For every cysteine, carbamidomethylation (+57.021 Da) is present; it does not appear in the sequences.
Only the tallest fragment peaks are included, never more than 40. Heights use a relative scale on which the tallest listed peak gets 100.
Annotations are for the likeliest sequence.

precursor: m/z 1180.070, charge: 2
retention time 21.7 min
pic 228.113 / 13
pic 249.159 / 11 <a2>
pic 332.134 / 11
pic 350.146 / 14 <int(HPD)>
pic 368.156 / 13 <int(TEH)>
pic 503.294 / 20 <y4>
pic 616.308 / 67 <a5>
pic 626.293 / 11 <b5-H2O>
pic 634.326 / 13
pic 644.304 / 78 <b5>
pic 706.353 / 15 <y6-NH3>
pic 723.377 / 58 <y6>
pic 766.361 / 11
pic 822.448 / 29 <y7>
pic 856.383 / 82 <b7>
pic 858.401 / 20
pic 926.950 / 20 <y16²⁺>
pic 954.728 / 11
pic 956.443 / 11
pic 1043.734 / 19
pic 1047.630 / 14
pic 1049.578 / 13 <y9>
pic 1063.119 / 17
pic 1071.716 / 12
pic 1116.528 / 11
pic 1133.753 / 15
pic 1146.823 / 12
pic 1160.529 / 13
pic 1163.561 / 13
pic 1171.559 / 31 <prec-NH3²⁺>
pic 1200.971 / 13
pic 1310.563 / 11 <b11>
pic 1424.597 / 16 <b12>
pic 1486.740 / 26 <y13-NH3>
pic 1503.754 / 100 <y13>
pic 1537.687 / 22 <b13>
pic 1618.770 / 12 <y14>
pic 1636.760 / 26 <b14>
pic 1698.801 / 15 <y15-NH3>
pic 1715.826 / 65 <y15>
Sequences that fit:
1) YLTEHPDPNNENIVGYNNKK [highly likely, 90%]
Elemental formula: C103H155N29O35
Bonds covered: 9 of 19
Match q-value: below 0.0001
Organism: Homo sapiens

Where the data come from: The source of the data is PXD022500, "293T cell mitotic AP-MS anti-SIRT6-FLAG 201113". The material is from Homo sapiens. The sample: strain: HEK293T; material: cells; treatment: paclitaxel (mitotic arrest); time: mitosis; medium: DMEM with 10% fetal bovine serum; extract: anti-FLAG immunoprecipitation, in-gel digest. The sample was digested using trypsin. Instrument and fragmentation method: Q Exactive HF, HCD.